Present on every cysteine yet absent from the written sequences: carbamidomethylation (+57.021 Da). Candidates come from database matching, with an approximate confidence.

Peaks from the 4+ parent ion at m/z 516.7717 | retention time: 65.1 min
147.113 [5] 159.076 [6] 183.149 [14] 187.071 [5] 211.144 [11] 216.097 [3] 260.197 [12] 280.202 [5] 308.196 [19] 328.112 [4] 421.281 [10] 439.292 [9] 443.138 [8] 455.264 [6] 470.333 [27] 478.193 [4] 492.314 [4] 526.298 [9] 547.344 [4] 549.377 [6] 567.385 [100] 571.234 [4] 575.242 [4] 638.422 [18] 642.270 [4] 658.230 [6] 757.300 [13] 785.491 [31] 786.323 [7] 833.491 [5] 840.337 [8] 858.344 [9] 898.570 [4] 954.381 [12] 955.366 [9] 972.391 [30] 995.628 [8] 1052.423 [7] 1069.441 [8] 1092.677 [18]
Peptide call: GEKPDDDTNPPIFAPPILK
Match confidence: 99%
Molecular formula: C94H146N22O30
Calculated mass: 2063.0575 Da
Matched intensity: 90%
Backbone bonds with an ion: 13 of 18
Organism: Sordaria macrospora
Residues whose order the peaks leave open: G1-E2, K3-D6, P16-I17
Explained peaks:
y1	147.113
y2	260.197
y4	470.333
y5	567.385
y6	638.422
y7	785.491
y8	898.570
y9	995.628
y10	1092.677
b2	187.071
b6	642.270
b7	757.300
b8	858.344
b9	972.391
b10	1069.441
b8-H2O	840.337
b9-H2O	954.381
b9-NH3	955.366
b10-NH3	1052.423
b11-NH3++	575.242
a2	159.076
int PI-CO	183.149
int PI	211.144
int TN	216.097
int PPI	308.196
int PDD	328.112
int PPIL	421.281
int PDDD	443.138
int PPIF	455.264
int PPIFA	526.298
int PDDDTN	658.230

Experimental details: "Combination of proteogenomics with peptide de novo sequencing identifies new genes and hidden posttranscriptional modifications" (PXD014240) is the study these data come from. The material is from Sordaria macrospora. Sample details: strain: R19027 (wild type); genotype: wild type; genome: PRJNA391581; material: mycelium; time: 7 days; medium: BMM liquid medium; method: trypsin digestion, pH 8. Proteins were subjected to digestion with trypsin.